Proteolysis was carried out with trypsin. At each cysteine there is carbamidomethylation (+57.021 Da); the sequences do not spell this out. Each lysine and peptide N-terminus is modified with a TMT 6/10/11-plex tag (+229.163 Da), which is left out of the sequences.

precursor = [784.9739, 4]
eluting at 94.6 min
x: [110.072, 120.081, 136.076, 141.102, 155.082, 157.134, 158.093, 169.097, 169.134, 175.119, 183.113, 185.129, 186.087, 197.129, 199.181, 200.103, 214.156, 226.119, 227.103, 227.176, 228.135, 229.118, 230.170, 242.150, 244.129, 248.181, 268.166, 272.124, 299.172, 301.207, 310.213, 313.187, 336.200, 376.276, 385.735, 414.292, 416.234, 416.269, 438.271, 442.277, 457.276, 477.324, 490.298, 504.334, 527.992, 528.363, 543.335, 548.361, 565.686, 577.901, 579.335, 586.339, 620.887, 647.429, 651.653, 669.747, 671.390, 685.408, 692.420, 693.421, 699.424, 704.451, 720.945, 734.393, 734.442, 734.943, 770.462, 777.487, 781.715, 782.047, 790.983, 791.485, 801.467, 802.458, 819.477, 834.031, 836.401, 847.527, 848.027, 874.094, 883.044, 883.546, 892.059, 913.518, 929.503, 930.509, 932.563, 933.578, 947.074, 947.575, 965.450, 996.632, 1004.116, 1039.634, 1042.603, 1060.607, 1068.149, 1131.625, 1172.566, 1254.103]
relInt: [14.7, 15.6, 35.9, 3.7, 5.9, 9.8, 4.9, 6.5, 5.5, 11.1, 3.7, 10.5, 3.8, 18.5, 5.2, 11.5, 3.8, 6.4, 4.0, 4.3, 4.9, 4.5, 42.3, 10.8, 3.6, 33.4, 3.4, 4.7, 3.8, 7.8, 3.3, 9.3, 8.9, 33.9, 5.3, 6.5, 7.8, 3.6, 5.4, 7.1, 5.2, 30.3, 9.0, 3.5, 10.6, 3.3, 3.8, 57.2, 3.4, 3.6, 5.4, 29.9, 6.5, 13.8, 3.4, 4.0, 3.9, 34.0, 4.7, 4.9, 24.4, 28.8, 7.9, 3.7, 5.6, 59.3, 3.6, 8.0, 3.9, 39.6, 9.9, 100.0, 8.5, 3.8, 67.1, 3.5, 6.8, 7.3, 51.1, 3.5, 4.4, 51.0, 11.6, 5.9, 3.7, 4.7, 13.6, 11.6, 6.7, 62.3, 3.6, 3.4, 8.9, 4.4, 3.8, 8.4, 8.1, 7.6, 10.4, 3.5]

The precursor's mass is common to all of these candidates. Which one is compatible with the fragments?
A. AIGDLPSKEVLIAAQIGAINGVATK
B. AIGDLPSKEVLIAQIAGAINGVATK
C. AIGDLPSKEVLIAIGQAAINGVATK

B
The matched b and y ions number 17 for A, 19 for B and 16 for C.

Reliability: very high
Annotated peaks: internal IA-CO at 157.134 | internal IA at 185.129 | internal LI-CO at 199.181 | internal AQ at 200.103 | internal QI-CO at 214.156 | internal LI at 227.176 | internal IN at 228.135 | internal DL at 229.118 | tag ion at 230.170 | internal QI at 242.150 | internal AIN at 299.172 | b1 at 301.207 | internal IAQ at 313.187 | y1 at 376.276 | b2 at 414.292 | y2 at 477.324 | y3 at 548.361 | b4 at 586.339 | b8 2+ at 620.887 | y4 at 647.429 | internal PSKE at 671.390 | b9 2+ at 685.408 | b5 at 699.424 | y5 at 704.451 | b10 2+ at 734.943 | internal PSKEV at 770.462 | b11 2+ at 791.485 | y6-NH3 at 801.467 | b12 2+ at 848.027 | b13 2+ at 883.546 | b14 2+ at 947.575 | b15 2+ at 1004.116 | b16 2+ at 1039.634 | y9-NH3 at 1042.603 | b17 2+ at 1068.149